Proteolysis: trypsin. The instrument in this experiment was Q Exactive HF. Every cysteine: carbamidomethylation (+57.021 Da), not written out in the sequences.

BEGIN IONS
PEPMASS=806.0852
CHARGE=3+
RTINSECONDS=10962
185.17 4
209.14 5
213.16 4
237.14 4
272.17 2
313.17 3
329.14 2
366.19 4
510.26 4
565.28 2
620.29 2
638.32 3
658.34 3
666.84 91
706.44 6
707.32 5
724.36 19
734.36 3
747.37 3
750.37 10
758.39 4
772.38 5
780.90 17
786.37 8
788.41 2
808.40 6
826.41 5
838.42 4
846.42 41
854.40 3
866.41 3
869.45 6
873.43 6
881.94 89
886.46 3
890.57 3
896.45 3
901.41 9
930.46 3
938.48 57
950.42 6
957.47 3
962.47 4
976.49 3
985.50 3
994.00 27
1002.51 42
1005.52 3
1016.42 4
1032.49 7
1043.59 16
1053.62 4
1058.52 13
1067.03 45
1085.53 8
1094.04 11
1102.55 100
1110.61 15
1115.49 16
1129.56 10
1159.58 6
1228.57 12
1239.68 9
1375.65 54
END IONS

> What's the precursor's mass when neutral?
2415.234 Da = 3 × (m/z − 1.00728).

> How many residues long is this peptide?
22 residues in total.

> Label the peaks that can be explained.
185.17 (a2) | 213.16 (b2) | 272.17 (y2) | 329.14 (internal-AEQ) | 666.84 (y12++) | 724.36 (y13++) | 772.38 (y14-NH3++) | 780.90 (y14++) | 846.42 (y15++) | 873.43 (y16-NH3++) | 881.94 (y16++) | 938.48 (y17++) | 994.00 (y18-NH3++) | 1002.51 (y18++) | 1058.52 (y19-NH3++) | 1067.03 (y19++) | 1094.04 (y20-NH3++) | 1102.55 (y20++)

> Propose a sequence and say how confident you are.
VLAEQLAMIDGFNQGNSSIRPR
Conf.: 0.99
Likely also present: HVFIVDDFESFEK, charge 2, m/z 806.39; its peaks: 237.14 (b2) | 510.26 (y4) | 786.37 (y6) | 826.41 (b7) | 1016.42 (y8) | 1115.49 (y9) | 1228.57 (y10) | 1375.65 (y11)